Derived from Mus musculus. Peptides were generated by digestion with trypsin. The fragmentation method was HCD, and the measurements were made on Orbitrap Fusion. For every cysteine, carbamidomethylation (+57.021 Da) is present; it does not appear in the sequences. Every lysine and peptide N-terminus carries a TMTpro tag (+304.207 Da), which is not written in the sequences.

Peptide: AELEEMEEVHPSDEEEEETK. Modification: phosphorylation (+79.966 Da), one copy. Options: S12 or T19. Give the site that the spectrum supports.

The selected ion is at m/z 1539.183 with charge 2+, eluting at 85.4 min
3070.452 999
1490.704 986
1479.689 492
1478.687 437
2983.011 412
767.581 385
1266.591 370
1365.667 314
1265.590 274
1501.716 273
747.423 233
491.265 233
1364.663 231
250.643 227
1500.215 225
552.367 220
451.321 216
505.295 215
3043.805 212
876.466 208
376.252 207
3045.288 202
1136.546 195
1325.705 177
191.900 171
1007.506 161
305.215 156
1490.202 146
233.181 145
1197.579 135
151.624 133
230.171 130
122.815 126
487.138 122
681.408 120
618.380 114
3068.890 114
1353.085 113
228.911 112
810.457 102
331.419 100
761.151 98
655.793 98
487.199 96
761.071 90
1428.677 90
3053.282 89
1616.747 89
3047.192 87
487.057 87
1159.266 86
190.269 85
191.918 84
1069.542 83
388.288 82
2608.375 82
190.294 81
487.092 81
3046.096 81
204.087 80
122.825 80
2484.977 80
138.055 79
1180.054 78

S12 is the modified position, so the peptide reads AELEEMEEVHPS(ph)DEEEEETK. Supporting ion data: y2 at 552.367, y3 at 681.408 and y7 at 1197.579. Fit: S12, not T19.

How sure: near certain, 99%
Peak labels: 1479.689: y10-H3PO4 isotope, 1478.687: y10-H3PO4, 1266.591: b8 isotope, 1365.667: b9 isotope, 1265.590: b8, 1501.716: b10, 747.423: b4, 1364.663: b9, 552.367: y2, 451.321: y1, 505.295: b2, 876.466: b5, 376.252: b1, 1136.546: b7, 1007.506: b6, 305.215: tag ion, 1490.202: p-H3PO4++, 1197.579: y7, 681.408: y3, 618.380: b3, 810.457: y4